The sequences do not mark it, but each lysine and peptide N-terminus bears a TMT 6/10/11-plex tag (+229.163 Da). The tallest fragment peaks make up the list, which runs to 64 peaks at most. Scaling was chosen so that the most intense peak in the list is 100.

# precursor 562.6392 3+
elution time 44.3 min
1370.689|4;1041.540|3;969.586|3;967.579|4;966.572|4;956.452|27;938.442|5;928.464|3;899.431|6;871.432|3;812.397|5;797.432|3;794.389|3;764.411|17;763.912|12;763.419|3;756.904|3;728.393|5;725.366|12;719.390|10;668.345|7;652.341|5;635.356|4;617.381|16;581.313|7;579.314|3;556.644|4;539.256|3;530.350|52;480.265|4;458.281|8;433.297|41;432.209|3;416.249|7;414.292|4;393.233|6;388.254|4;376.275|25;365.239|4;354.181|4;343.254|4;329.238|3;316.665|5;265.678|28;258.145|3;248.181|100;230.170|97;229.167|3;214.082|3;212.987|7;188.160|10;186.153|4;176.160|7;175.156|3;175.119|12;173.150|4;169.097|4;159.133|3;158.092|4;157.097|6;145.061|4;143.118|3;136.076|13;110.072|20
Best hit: YSTSGSSGLSPGK
Confidence: 99%
Other contenders: -
Modified residues: only the fixed ones
Mass error: -4.7 ppm
Matched intensity: 53%
Fragment ions:
1370.689|4 (?);1041.540|3 (?);969.586|3 (?);967.579|4 (?);966.572|4 (?);956.452|27 (b8);938.442|5 (b8-H2O);928.464|3 (a8);899.431|6 (b7);871.432|3 (a7);812.397|5 (b6);797.432|3 (?);794.389|3 (b6-H2O);764.411|17 (?);763.912|12 (?);763.419|3 (?);756.904|3 (?);728.393|5 (?);725.366|12 (b5);719.390|10 (?);668.345|7 (b4);652.341|5 (?);635.356|4 (?);617.381|16 (y4);581.313|7 (b3);579.314|3 (?);556.644|4 (parent-H2O+++);539.256|3 (?);530.350|52 (y3);480.265|4 (b2);458.281|8 (?);433.297|41 (y2);432.209|3 (?);416.249|7 (?);414.292|4 (?);393.233|6 (b1);388.254|4 (?);376.275|25 (y1);365.239|4 (a1);354.181|4 (?);343.254|4 (?);329.238|3 (?);316.665|5 (?);265.678|28 (y3++);258.145|3 (int(SGL));248.181|100 (?);230.170|97 (tag ion);229.167|3 (?);214.082|3 (?);212.987|7 (?);188.160|10 (?);186.153|4 (?);176.160|7 (?);175.156|3 (?);175.119|12 (?);173.150|4 (?);169.097|4 (?);159.133|3 (?);158.092|4 (?);157.097|6 (?);145.061|4 (?);143.118|3 (?);136.076|13 (immonium Y);110.072|20 (?)

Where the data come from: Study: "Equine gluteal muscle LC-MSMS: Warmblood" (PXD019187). Sampled organism(s): Equus caballus. Snap-frozen gluteal muscle in RIPA buffer; FASP trypsin digest; C18 desalting; TMT10 labelling, pooled; OFFGEL fractionation into 12 fractions; EASY-nLC 1200 C18 nano-LC; Q Exactive HF-X, top 20 HCD. Sample conditions: strain: Warmblood; material: gluteus medius muscle; mixed groups: myofibrillar myopathy and control horses in one TMT10 set; extract: RIPA buffer protein extract, tryptic peptides. Protein digestion was performed with trypsin.